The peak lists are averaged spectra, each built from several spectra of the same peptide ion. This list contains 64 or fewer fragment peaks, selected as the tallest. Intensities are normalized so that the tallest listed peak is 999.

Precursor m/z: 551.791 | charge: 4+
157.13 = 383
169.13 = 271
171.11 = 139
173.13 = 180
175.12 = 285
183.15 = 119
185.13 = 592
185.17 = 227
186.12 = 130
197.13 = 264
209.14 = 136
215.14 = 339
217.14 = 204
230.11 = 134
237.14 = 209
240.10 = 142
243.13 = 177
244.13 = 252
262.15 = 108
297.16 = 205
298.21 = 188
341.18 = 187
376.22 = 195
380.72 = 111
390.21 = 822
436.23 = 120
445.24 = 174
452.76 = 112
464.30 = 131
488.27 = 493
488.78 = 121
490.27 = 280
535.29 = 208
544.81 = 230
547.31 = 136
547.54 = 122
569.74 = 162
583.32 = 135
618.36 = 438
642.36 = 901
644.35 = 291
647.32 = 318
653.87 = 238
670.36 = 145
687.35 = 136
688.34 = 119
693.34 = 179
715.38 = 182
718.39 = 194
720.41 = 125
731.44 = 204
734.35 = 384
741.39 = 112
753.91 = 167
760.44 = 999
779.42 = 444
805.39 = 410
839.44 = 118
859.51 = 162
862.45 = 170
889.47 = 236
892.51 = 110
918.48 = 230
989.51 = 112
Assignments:
175.12,y1
240.10,b2-NH3
452.76,y8++
488.27,y9++
544.81,y10++
547.54,precursor-NH3++++
618.36,y11++
653.87,y12++
718.39,y13++
753.91,y14++
Call: QQSPEKAEAFIASLSASQRR, fairly confident, 90%
Monoisotopic mass: 2203.1345 Da; Share of listed intensity explained: 16%; Backbone bonds with an ion: 8 of 19; Protein match: Cellulose synthase operon protein C (bcsC, P37650); Organism: Escherichia coli

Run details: Sample from Escherichia coli. Dissociation method: HCD.